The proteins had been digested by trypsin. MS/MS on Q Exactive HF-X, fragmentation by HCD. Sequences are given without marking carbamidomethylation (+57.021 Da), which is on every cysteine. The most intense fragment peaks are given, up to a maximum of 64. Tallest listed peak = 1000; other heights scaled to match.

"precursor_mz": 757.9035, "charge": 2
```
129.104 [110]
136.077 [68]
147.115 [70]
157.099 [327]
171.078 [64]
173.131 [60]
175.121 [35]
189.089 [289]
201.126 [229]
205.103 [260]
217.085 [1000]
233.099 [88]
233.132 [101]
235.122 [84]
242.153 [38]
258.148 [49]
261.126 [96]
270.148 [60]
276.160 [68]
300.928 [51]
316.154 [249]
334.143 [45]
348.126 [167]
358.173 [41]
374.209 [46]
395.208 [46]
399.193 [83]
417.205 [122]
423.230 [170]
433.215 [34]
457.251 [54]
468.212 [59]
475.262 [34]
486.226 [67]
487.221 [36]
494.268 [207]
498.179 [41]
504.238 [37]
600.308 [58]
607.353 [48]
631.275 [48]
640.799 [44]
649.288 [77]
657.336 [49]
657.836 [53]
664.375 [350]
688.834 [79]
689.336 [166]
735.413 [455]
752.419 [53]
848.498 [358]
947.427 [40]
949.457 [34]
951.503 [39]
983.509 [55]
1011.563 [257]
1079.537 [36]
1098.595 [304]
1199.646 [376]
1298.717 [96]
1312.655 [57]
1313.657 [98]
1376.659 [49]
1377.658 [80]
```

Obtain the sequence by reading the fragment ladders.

From precursor m/z 757.9035 and charge 2+, the neutral mass comes to 1513.792 Da.

The y-ion series, read from the C-terminus, with a start of 19.018 (water plus a proton):
y1 147.115: +128.097 = K
y2 276.160: +129.045 = E
y3 423.230: +147.070 = F
y4 494.268: +71.038 = A
y5 607.353: +113.085 = L/I
y6 664.375: +57.022 = G
y7 735.413: +71.038 = A
y8 848.498: +113.085 = L/I
y9 1011.563: +163.065 = Y
y10 1098.595: +87.032 = S
y11 1199.646: +101.051 = T
y12 1298.717: +99.071 = V
Last y ion to MH+: 216.08 = a gap consistent with D + T, or E + S

b series, read from the N-terminus, starting from a proton (1.007):
b2 217.085: +216.078 = a gap consistent with D + T, or E + S
b3 316.154: +99.069 = V
b4 417.205: +101.051 = T
b5 504.238: +87.033 = S

These steps get as far as (216.078 Da)VTSYLAGLAFEK, leaving the gaps open. L stands for leucine or isoleucine, which have the same mass.

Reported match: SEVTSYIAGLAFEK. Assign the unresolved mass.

The gap of 216.078 is SE, calculated 216.075.
The peptide's calculated mass is 1513.766 Da.

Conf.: 99%
Peak identities: 147.115 = y1, 276.160 = y2, 423.230 = y3, 494.268 = y4, 607.353 = y5, 664.375 = y6, 735.413 = y7, 848.498 = y8, 1011.563 = y9, 1098.595 = y10, 1199.646 = y11, 1298.717 = y12, 217.085 = b2, 316.154 = b3, 417.205 = b4, 504.238 = b5, 129.104 = y1-H2O, 258.148 = y2-H2O, 399.193 = b4-H2O, 486.226 = b5-H2O, 649.288 = b6-H2O, 189.089 = a2, 173.131 = internal VT-CO, 201.126 = internal VT, 242.153 = internal IAG, 136.077 = immonium Y